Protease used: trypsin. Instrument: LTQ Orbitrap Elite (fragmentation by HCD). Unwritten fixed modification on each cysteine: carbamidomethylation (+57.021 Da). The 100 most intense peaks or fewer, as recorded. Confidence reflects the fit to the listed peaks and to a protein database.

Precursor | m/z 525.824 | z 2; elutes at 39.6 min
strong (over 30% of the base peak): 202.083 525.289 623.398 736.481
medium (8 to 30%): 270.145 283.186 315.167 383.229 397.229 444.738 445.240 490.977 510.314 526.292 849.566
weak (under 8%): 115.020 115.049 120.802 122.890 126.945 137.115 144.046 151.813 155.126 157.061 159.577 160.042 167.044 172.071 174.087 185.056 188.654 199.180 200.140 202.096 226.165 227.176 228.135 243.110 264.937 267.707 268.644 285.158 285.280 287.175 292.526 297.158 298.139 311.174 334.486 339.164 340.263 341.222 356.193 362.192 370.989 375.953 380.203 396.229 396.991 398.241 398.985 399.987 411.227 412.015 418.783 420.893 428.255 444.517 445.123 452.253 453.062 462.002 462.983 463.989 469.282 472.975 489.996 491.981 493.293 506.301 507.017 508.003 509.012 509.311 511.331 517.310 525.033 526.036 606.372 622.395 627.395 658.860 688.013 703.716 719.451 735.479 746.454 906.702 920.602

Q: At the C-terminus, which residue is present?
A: That is lysine (K).

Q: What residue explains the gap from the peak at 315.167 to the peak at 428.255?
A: The two peaks differ by 113.088; this matches leucine or isoleucine (L/I), residue mass 113.084.

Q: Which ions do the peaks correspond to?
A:
202.083: b2
736.481: y7
623.398: y6
510.314: y5
315.167: b3
397.229: y4
849.566: y8
283.186: y3
185.056: b2-NH3
227.176: int IL
199.180: int IL-CO
174.087: a2
356.193: int INGA
298.139: b3-NH3
380.203: y4-NH3
428.255: b4
287.175: a3
200.140: int NI-CO
398.241: int IING
228.135: int NI
137.115: y1-H2O
340.263: int ILI
285.158: int ING
155.126: y1
606.372: y6-NH3
411.227: b4-NH3
719.451: y7-NH3
341.222: int NIL
226.165: y2
243.110: int NGA
297.158: b3-H2O
172.071: int NG
517.310: parent-NH3++

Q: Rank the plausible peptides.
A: SNILIINGAK(+8.01)
Assignment confidence: 99%
Other possibilities: none found